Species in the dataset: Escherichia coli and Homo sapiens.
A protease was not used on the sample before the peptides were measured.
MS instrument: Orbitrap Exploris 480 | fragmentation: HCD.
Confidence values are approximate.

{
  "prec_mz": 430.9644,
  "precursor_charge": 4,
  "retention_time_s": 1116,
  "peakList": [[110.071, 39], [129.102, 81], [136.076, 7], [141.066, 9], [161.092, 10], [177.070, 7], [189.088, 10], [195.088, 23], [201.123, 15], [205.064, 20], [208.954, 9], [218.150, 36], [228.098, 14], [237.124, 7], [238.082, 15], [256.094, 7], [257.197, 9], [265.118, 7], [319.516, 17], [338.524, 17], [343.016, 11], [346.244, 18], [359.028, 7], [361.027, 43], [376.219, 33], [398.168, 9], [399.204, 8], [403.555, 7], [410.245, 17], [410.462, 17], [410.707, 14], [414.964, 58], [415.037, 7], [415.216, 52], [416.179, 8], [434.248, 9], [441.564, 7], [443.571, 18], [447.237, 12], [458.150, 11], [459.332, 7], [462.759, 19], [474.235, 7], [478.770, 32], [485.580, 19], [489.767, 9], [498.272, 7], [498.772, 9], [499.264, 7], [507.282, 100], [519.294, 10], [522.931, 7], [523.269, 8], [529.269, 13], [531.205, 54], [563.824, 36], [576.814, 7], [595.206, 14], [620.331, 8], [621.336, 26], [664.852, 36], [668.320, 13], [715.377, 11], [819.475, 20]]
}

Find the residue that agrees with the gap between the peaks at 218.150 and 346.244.
The two peaks differ by 128.094; this matches lysine (K), residue mass 128.095.

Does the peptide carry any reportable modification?
Yes, the following: oxidation on M1.

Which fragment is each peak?
y2 218.15
y3 346.24
y4 459.33
y7 819.48
y7^2 410.25
y8^2 478.77
y8^3 319.52
y9^2 507.28
y9^3 338.52
y10^2 563.82
y10^3 376.22
y11^2 621.34
y12^2 664.85
y12^3 443.57
y13^2 715.38
b2 205.06
b6 595.21
y2-17 201.12
y9-18^2 498.27
y9-17^2 498.77
b2-64 141.07
b3-64 228.10
b5-64 416.18
b6-64 531.21
a2 177.07
p-64^4 414.96
ST-28 internal 161.09
ST internal 189.09
GH internal 195.09
KK internal 257.20
CEKI internal 474.24
imm. H 110.07
p-64^4 M+1 415.22

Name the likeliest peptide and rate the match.
M[Oxidation]GSTSDLGHCEKIKKA [secure]

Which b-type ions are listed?
b2 and b6.

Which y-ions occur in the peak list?
y2, y3, y4, y7, y8, y9, y10, y11, y12 and y13.

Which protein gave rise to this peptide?
Bifunctional phosphoribosylaminoimidazole carboxylase/phosphoribosylaminoimidazole succinocarboxamide synthetase (PAICS, P22234, Homo sapiens), residues 272 to 287.